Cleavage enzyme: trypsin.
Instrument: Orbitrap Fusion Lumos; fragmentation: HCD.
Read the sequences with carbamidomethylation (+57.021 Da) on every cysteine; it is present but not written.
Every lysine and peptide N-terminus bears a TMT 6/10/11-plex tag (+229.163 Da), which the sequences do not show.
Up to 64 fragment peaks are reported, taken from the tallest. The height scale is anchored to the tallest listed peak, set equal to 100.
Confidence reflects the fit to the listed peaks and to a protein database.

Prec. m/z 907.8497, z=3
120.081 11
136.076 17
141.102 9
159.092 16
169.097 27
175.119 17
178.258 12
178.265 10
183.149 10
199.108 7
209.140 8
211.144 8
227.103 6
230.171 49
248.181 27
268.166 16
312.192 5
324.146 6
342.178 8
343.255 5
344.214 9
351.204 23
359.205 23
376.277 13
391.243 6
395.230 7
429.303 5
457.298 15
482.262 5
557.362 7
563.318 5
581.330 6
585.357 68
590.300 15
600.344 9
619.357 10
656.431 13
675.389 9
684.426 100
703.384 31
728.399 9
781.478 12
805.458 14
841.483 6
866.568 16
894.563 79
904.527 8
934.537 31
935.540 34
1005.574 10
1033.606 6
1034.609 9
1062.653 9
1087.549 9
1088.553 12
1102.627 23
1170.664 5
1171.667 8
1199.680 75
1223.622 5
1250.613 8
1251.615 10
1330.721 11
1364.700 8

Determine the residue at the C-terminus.
That is arginine (R).

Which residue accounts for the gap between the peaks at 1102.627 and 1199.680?
The gap equals 97.053 and corresponds to proline (P), which has a residue mass of 97.053.

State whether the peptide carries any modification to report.
No, none.

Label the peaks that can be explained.
175.119 = y(1) +R, 359.205 = y(3) +PS, 619.357 = y(5) +FI, 805.458 = y(7) +SV, 904.527 = y(8) +V, 1005.574 = y(9) +T, 1102.627 = y(10) +P, 1199.680 = y(11) +P, 600.344 = y(11) 2+, 1330.721 = y(12) +M, 344.214 = b(1) +N, 457.298 = b(2) +L, 585.357 = b(3) +Q, 684.426 = b(4) +V, 781.478 = b(5) +P, 894.563 = b(6) +I, 1062.653 = b(8) +PA, 342.178 = y(3)-NH3, 351.204 = y(6)-NH3 2+, 429.303 = a(2), 557.362 = a(3), 656.431 = a(4), 866.568 = a(6), 141.102 = internal-PA-CO, 169.097 = internal-PA, 183.149 = internal-PI-CO, 199.108 = internal-PT, 211.144 = internal-PI, 268.166 = internal-PAV, 395.230 = internal-PPTV, 482.262 = internal-PPTVS, 581.330 = internal-PPTVSV, 120.081 = immonium F, 230.171 = tag ion

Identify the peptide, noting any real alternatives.
NLQVPIPAVTEMPPTVSVFIPSR (99%)